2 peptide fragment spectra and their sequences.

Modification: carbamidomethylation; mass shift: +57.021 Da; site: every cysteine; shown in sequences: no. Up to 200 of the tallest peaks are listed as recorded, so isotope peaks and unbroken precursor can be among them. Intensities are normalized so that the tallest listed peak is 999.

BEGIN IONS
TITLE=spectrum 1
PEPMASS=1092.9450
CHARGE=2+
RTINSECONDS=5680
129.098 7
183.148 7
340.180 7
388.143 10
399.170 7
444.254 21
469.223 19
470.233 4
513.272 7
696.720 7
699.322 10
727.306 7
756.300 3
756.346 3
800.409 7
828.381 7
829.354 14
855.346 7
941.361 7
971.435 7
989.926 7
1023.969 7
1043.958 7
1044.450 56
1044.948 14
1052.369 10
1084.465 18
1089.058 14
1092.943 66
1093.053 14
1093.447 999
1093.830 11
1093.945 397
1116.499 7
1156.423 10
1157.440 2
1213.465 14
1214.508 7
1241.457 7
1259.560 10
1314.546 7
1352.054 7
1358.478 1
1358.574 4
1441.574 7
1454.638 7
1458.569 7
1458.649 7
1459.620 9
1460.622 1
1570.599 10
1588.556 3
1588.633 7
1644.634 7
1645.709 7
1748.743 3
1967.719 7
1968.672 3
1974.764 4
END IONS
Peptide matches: {"PIEEEETGSGSQSGGES(+79.97)PEAK": "99%"}
PTMs: phosphorylation on S17
Molecular formula: C84H134N23O43P
Bonds covered: 9 of 20
Identified fragments: 444.254: y4, 941.361: y9, 1156.423: y11, 1213.465: y12, 1458.569: y15, 1974.764: y19, 340.180: b3, 469.223: b4, 727.306: b6, 1967.719: b19, 513.272: y5-H3PO4, 699.322: y7-H3PO4, 756.346: y8-H3PO4, 971.435: y10-H3PO4, 1052.369: y10-NH3, 1259.560: y14-H3PO4, 1441.574: y15-NH3, 1570.599: y16-NH3, 1314.546: b13-NH3, 183.148: a2, 1043.958: prec-H3PO4^2, 1092.943: prec^2

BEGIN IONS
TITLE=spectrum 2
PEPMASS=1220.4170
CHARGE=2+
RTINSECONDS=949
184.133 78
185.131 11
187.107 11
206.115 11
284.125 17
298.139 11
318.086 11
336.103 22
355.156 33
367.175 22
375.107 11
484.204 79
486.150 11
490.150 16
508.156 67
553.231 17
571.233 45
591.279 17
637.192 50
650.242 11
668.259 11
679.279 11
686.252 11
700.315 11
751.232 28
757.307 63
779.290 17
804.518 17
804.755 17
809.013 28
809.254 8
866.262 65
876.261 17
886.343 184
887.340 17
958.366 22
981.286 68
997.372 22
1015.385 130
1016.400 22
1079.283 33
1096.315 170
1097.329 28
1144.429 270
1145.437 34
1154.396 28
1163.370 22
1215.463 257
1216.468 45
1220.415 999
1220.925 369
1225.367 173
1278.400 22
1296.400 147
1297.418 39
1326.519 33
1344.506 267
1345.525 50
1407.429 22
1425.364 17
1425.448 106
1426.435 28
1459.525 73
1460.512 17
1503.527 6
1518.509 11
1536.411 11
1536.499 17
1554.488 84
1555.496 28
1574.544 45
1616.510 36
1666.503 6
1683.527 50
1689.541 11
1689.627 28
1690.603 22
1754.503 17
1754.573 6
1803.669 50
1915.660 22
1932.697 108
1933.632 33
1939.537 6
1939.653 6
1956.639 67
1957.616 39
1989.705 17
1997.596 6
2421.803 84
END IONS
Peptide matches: {"DAPAESDAEEEAEDDDNEGDDSD": "99%"}
PTMs: none
Molecular formula: C91H130N24O55
Bonds covered: 18 of 22
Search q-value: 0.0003
Identified fragments: 336.103: y3, 508.156: y5, 637.192: y6, 751.232: y7, 866.262: y8, 981.286: y9, 1096.315: y10, 1225.367: y11, 1296.400: y12, 1425.448: y13, 1554.488: y14, 1683.527: y15, 1754.573: y16, 1956.639: y18, 284.125: b3, 355.156: b4, 484.204: b5, 571.233: b6, 686.252: b7, 757.307: b8, 886.343: b9, 1015.385: b10, 1144.429: b11, 1215.463: b12, 1344.506: b13, 1459.525: b14, 1574.544: b15, 1932.697: b18, 1989.705: b19, 490.150: y5-H2O, 1079.283: y10-NH3, 1278.400: y12-H2O, 1407.429: y13-H2O, 1536.499: y14-H2O, 1666.503: y15-NH3, 553.231: b6-H2O, 668.259: b7-H2O, 997.372: b10-H2O, 1326.519: b13-H2O, 1915.660: b18-NH3, 1220.415: prec^2, 298.139: internal PAE, 887.340: b9 13C, 1145.437: b11 13C, 1216.468: b12 13C, 1220.925: prec^2 13C, 1555.496: y14 13C

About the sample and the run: This sample is of Arabidopsis thaliana origin. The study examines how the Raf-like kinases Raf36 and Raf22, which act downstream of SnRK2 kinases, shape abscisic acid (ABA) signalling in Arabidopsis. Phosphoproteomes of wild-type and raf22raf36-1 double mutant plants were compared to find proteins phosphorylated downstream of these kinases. The protein sample was treated with trypsin for digestion. Mass spectrometer used: TripleTOF 5600.